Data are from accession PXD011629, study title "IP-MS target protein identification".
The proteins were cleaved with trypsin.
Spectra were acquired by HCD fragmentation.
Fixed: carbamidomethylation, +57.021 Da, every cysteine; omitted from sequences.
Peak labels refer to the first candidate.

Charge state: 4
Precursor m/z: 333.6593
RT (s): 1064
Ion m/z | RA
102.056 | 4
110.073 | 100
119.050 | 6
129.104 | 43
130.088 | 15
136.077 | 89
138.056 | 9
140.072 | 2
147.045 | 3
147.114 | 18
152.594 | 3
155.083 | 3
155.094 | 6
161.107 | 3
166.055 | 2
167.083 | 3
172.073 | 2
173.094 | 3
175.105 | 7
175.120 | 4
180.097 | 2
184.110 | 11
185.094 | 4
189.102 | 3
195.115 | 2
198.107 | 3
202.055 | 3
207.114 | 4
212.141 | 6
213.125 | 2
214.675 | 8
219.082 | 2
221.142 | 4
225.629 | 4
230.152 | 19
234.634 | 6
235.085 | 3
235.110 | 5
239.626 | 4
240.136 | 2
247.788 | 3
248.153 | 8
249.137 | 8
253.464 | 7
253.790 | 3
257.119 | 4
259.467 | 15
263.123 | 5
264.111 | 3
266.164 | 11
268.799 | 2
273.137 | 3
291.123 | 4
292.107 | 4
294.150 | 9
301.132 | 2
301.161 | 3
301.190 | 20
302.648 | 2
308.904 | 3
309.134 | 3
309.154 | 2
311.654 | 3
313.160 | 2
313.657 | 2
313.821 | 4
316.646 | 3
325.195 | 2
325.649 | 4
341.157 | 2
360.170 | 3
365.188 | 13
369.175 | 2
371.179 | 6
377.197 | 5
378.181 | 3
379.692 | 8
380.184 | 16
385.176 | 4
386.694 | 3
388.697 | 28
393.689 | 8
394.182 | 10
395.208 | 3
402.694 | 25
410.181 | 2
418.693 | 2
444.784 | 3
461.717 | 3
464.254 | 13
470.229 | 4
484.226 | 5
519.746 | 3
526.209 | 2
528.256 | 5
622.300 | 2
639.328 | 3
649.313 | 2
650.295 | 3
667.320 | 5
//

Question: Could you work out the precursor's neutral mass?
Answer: In daltons, 1330.608, from (m/z − 1.00728) × 4.

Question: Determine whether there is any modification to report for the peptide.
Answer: Yes, report oxidation on M10.

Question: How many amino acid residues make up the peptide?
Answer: A total of 11 residues.

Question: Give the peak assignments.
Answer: y1 +K at 147.114, y2 +M(ox) at 294.150, y3 +A at 365.188, y4 +Y at 528.256, y7++ +GNH at 418.693, b2 +HK at 266.164, b3 +E at 395.208, b3++ at 198.107, b6 +TGN at 667.320, b7++ +H at 402.694, b7+++ at 268.799, b8++ +Y at 484.226, b9++ +A at 519.746, y1-H2O at 129.104, y1-NH3 at 130.088, y2-CH4SO at 230.152, y3-CH4SO at 301.190, y4-CH4SO at 464.254, y7-CH4SO++ at 386.694, y7-NH3++ at 410.181, b2-H2O at 248.153, b2-NH3 at 249.137, b3-H2O at 377.197, b3-NH3 at 378.181, b3-H2O++ at 189.102, b4-H2O++ at 239.626, b6-H2O at 649.313, b6-NH3 at 650.295, b6-NH3++ at 325.649, b7-H2O++ at 393.689, b7-NH3++ at 394.182, a6 at 639.328, GN internal at 172.073, YA-CO internal at 207.114, AM(ox) internal at 219.082, YA internal at 235.110, HY-CO internal at 273.137, HY internal at 301.132, GNH internal at 309.134, imm E at 102.056, imm H at 110.073, imm Y at 136.077

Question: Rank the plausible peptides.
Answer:
1. HKETGNHYAM(ox)K (very strong)

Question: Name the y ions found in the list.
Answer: y1, y2, y3, y4 and y7.

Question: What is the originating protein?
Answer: cAMP-dependent protein kinase catalytic subunit alpha (PRKACA, P17612, Homo sapiens), residues 63 to 73.